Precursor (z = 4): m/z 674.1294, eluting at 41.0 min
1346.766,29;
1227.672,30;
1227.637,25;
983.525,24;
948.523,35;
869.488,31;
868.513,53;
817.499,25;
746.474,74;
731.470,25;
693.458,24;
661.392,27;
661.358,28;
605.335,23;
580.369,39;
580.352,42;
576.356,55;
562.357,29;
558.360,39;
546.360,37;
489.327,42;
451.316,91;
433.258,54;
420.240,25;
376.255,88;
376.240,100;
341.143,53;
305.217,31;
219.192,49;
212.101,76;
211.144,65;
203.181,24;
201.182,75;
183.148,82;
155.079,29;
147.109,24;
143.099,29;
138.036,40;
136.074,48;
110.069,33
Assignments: no ion series assigned
Sequence: none found
Observed mass: 2692.488 Da

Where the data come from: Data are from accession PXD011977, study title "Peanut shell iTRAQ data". Sample from Arachis hypogaea. Proteins were proteolysed with trypsin. What were the spectra measured on? TripleTOF 5600.